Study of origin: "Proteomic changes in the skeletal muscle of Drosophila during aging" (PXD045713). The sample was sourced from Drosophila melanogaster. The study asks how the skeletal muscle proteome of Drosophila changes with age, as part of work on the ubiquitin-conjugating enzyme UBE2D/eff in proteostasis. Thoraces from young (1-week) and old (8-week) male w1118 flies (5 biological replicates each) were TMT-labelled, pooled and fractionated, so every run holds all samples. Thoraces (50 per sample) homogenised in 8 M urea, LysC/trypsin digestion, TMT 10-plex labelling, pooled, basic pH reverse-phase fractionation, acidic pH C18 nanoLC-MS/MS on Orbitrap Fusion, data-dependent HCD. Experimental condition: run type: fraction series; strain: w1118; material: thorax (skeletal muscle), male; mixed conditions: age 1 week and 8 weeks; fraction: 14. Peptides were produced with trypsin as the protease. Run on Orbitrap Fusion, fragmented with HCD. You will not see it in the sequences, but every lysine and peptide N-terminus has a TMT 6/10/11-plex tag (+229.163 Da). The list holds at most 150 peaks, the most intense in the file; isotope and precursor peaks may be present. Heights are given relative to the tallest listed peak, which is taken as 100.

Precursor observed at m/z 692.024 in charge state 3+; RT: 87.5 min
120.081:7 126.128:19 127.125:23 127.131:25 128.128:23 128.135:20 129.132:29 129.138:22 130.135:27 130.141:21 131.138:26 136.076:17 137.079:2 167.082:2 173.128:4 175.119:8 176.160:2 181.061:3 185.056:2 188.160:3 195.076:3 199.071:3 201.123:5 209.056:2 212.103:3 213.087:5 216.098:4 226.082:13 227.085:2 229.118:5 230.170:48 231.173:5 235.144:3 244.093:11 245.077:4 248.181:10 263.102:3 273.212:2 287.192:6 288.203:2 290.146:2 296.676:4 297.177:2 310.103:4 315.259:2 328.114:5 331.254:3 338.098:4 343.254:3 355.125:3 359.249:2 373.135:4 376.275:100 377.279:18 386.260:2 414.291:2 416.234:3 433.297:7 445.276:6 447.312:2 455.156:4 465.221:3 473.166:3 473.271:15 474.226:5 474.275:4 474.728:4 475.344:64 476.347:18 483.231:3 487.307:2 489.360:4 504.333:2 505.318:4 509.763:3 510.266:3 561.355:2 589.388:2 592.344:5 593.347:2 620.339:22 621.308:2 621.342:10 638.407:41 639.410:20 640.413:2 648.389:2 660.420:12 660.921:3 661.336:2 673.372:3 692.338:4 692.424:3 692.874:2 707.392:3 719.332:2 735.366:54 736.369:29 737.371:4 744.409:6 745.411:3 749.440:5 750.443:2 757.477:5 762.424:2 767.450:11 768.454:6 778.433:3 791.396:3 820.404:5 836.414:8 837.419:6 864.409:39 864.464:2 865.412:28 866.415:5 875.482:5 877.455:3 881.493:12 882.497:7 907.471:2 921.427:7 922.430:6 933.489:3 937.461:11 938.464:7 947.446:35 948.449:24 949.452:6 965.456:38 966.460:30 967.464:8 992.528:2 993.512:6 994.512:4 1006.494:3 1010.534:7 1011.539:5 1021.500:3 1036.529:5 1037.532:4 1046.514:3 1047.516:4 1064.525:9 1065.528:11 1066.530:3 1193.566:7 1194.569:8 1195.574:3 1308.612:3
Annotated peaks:
* 120.081 = imm(F)
* 126.128 = reporter
* 127.125 = reporter
* 127.131 = reporter
* 128.128 = reporter
* 128.135 = reporter
* 129.132 = reporter
* 129.138 = reporter
* 130.135 = reporter
* 130.141 = reporter
* 131.138 = reporter
* 136.076 = imm(Y)
* 137.079 = imm(Y) 13C
* 173.128 = int TV-CO
* 201.123 = int TV
* 216.098 = int EN-CO
* 226.082 = int EN-H2O
* 227.085 = int EN-H2O 13C
* 229.118 = int VE
* 230.170 = intact tag
* 231.173 = intact tag 13C
* 244.093 = int EN
* 245.077 = int DE
* 263.102 = int FD
* 287.192 = b1
* 355.125 = int ENE-H2O
* 359.249 = y1-NH3
* 373.135 = int ENE
* 376.275 = y1
* 377.279 = y1 13C
* 445.276 = a2
* 473.271 = b2
* 474.275 = b2 13C
* 475.344 = y2
* 476.347 = y2 13C
* 592.344 = a3
* 593.347 = a3 13C
* 620.339 = b3
* 621.342 = b3 13C
* 638.407 = y3
* 639.410 = y3 13C
* 640.413 = y3 13C2
* 735.366 = b4
* 736.369 = b4 13C
* 737.371 = b4 13C2
* 749.440 = y4-H2O
* 750.443 = y4-H2O 13C
* 767.450 = y4
* 768.454 = y4 13C
* 836.414 = a5
* 837.419 = a5 13C
* 864.409 = b5
* 864.464 = y5-NH3
* 865.412 = b5 13C
* 866.415 = b5 13C2
* 881.493 = y5
* 882.497 = y5 13C
* 937.461 = a6
* 938.464 = a6 13C
* 947.446 = b6-H2O
* 948.449 = b6-H2O 13C
* 949.452 = b6-H2O 13C2
* 965.456 = b6
* 966.460 = b6 13C
* 967.464 = b6 13C2
* 992.528 = y6-H2O
* 993.512 = y6-NH3
* 994.512 = y6-NH3 13C
* 1010.534 = y6
* 1011.539 = y6 13C
* 1036.529 = a7
* 1037.532 = precursor²⁺
* 1046.514 = b7-H2O
* 1047.516 = b7-H2O 13C
* 1064.525 = b7
* 1065.528 = b7 13C
* 1066.530 = b7 13C2
* 1193.566 = b8
* 1194.569 = b8 13C
* 1195.574 = b8 13C2
Sequence: GWFDETVENEYVK, firm, 99%
Mods: only the fixed ones; Calculated monoisotopic mass: 2073.0461 Da; Backbone bonds with an ion: 12 of 12; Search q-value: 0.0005; Protein match: 2-oxoisovalerate dehydrogenase subunit alpha (Bckdha, Q9VHB8); Protein's organism: Drosophila melanogaster; Residues whose order the peaks leave open: none